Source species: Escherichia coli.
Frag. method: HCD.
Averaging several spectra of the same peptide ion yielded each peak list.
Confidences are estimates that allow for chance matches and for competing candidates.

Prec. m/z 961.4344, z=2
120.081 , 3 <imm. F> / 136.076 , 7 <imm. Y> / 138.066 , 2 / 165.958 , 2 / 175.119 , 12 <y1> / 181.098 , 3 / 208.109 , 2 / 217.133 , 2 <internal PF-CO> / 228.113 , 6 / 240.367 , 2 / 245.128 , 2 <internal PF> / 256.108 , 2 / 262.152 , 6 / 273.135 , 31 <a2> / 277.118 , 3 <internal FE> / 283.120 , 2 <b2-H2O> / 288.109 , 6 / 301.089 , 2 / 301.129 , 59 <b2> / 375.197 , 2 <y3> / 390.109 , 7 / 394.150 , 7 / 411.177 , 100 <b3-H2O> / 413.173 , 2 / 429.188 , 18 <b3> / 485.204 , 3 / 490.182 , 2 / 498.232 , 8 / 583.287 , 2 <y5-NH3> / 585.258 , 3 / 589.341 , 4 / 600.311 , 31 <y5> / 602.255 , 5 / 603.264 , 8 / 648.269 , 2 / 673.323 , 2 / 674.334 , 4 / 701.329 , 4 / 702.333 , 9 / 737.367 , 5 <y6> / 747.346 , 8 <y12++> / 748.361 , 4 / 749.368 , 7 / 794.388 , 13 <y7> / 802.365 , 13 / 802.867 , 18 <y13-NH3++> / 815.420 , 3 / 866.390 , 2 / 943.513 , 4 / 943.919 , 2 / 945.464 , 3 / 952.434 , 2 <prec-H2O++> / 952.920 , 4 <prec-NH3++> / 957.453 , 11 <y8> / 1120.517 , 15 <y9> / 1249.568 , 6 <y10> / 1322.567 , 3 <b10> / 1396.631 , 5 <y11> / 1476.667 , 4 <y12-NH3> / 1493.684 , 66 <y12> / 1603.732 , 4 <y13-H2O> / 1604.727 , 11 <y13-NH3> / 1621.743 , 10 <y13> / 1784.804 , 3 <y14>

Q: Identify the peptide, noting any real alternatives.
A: HYQPFEYYGHPQAER - 0.99